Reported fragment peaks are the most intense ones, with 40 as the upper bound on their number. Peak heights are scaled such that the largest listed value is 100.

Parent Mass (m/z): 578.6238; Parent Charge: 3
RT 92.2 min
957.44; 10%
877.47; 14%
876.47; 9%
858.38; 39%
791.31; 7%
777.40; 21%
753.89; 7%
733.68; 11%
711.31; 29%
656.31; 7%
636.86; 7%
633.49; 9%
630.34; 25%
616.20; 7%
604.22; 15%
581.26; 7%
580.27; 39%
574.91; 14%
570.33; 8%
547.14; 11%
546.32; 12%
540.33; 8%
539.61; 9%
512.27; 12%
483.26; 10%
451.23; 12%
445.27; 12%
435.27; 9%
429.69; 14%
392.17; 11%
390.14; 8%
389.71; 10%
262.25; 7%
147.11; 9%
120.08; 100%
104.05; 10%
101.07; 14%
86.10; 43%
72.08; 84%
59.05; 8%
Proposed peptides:
#1 RPASAFFVFMEEFR (firm, 99%)
PTMs: none
Formula: C82H116N20O20S
Share of listed intensity explained: 59%
Cleavages seen: 7 of 13
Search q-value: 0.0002
Measured neutral mass: 1732.850 Da
Stretches of unproven order: R1-A5, E12-R14
Identified fragments:
immonium V 72.08
immonium M 104.05
immonium F 120.08
y6^2 429.69
y3 451.23
b5 483.26
b9^2 512.27
y4 580.27
b6 630.34
y5 711.31
b7 777.40
y6 858.38
b8 876.47
y7 957.44

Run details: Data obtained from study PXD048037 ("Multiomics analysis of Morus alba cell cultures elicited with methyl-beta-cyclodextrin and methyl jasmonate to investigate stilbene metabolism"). The sample derives from Morus alba. The sample: material: suspension culture cells; extract: total protein, phenol extraction, tryptic digest. Protease: trypsin. Acquisition details: instrument 6550 iFunnel Q-TOF LC/MS, fragmentation CID.